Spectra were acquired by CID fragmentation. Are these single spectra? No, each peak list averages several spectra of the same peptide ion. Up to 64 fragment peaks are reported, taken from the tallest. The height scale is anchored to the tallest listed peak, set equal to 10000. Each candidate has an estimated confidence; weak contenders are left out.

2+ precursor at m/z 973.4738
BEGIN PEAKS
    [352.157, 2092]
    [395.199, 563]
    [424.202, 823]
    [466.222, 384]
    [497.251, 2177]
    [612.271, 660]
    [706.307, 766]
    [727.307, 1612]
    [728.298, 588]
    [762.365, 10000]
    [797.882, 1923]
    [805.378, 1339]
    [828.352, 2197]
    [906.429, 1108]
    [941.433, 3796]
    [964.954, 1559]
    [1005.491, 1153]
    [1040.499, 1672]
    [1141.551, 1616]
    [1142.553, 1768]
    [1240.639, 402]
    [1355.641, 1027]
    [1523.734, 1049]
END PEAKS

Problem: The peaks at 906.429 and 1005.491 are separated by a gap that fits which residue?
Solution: The gap amounts to 99.062; the matching residue is valine (V) at residue mass 99.068.

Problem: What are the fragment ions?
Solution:
- y4, 497.251
- y5, 612.271
- y6, 727.307
- y7, 828.352
- y8, 941.433
- y9, 1040.499
- y10, 1141.551
- y11, 1240.639
- y12, 1355.641
- y14, 1523.734
- y14^2, 762.365
- y15^2, 797.882
- b3, 352.157
- b7, 706.307
- b8, 805.378
- b9, 906.429
- b10, 1005.491
- precursor-NH3^2, 964.954
- y6 iso1, 728.298
- y10 iso1, 1142.553

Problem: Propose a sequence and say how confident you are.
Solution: FGFAPADVTVLTDDQHGR (prob. 0.99)

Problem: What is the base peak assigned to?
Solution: The signal at m/z 762.365 corresponds to y14^2, namely the last 14 residues (PADVTVLTDDQHGR), charge 2+.

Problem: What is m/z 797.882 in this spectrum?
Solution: The identity of the m/z 797.882 peak is y15^2: the last 15 residues (APADVTVLTDDQHGR), charge 2+.